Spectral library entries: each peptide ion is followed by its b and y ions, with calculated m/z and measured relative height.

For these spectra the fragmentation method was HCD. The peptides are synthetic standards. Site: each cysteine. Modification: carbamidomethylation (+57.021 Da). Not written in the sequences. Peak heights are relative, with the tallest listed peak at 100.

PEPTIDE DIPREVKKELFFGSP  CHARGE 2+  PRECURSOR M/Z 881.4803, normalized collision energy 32
```
• 116.071, 12 y1
• 203.103, 7 y2
• 229.118, 5 b2
• 604.854, 11 b10^2
• 611.315, 6 b5
• 678.388, 29 b11^2
• 710.383, 16 b6
• 751.922, 32 b12^2
• 767.425, 12 y13^2
• 780.433, 19 b13^2
• 823.949, 100 b14^2
• 838.478, 12 b7
• 966.573, 11 b8
• 1095.616, 9 b9
• 1208.700, 9 b10
• 1355.768, 8 b11
```

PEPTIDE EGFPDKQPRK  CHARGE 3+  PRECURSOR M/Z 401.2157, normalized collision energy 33
```
• 147.113, 33 y1
• 187.071, 5 b2
• 264.666, 3 y4^2
• 328.714, 17 y5^2
• 386.227, 20 y6^2
• 400.267, 59 y3
• 434.754, 100 y7^2
• 508.288, 6 y8^2
• 528.325, 43 y4
• 536.799, 9 y9^2
• 656.420, 32 y5
• 771.447, 38 y6
• 868.500, 7 y7
```

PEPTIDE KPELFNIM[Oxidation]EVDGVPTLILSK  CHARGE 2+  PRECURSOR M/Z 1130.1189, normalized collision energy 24
```
• 226.155, 11 b2
• 234.145, 20 y2
• 347.229, 40 y3
• 355.198, 6 b3
• 460.313, 23 y4
• 468.282, 11 b4
• 573.397, 9 y5
• 615.350, 17 b5
• 729.393, 9 b6
• 744.874, 6 b13^2
• 771.497, 100 y7
• 842.477, 26 b7
• 843.924, 6 b15^2
• 900.466, 9 b16^2
• 927.587, 46 y9
• 957.008, 17 b17^2
• 989.512, 9 b8
• 1013.550, 11 b18^2
• 1042.614, 17 y10
• 1066.071, 14 y19^2
• 1118.555, 9 b9
• 1141.683, 11 y11
• 1217.623, 11 b10
• 1270.725, 6 y12
• 1332.650, 34 b11
• 1389.672, 6 b12
• 1417.761, 14 y13
• 1488.740, 71 b13
• 1530.845, 6 y14
• 1644.888, 14 y15
• 1791.956, 6 y16
• 1799.925, 6 b16
```

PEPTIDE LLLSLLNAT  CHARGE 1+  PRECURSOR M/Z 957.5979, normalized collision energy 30
```
• 227.175, 61 b2
• 305.146, 6 y3
• 340.259, 33 b3
• 418.230, 4 y4
• 427.292, 100 b4
• 531.314, 3 y5
• 540.376, 58 b5
• 618.346, 1 y6
• 653.460, 12 b6
• 731.430, 1 y7
• 767.503, 4 b7
• 838.540, 24 b8
```

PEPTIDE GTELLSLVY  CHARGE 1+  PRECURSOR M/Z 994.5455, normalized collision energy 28
```
• 159.076, 7 b2
• 281.150, 17 y2
• 288.119, 43 b3
• 394.234, 4 y3
• 401.203, 100 b4
• 481.266, 4 y4
• 514.287, 63 b5
• 594.350, 7 y5
• 601.319, 74 b6
• 714.403, 57 b7
• 813.472, 30 b8
```